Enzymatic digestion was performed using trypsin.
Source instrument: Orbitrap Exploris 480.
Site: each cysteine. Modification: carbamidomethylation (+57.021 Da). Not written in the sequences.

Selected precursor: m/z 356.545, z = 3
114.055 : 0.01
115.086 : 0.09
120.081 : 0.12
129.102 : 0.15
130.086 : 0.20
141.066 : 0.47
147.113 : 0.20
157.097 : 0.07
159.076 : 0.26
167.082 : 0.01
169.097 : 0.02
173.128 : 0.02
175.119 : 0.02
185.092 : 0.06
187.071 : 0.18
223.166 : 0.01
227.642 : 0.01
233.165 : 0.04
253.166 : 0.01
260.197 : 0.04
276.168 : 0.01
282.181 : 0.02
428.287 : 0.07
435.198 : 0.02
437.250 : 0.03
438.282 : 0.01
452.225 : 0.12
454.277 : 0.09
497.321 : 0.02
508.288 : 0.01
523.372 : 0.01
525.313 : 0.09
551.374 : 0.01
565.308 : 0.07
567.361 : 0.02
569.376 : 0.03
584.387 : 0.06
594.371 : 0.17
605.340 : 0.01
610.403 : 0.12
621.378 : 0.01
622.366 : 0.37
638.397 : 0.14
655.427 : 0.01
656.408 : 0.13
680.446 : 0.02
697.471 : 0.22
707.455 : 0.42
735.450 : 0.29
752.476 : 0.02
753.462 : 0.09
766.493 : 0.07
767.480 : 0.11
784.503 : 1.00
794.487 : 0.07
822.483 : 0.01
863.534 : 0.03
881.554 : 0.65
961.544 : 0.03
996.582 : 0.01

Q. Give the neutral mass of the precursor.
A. Computed: 1066.613 Da. Method: (m/z − 1.00728) × 3.

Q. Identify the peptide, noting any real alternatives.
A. ADPSLRPALK (confidence 99%)

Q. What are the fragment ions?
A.
y1-H2O: 129.102
y1-NH3: 130.086
y1: 147.113
int. PS-CO: 157.097
a2: 159.076
int. PS-H2O: 167.082
int. PA: 169.097
int. PS: 185.092
b2: 187.071
y2: 260.197
int. PAL: 282.181
y4: 428.287
int. LRPA: 438.282
int. PSLR: 454.277
y5-NH3: 567.361
y5: 584.387
int. PSLRPA: 622.366
y6-NH3: 680.446
y6: 697.471
y7-H2O: 766.493
y7-NH3: 767.480
y7: 784.503
y8: 881.554
y9: 996.582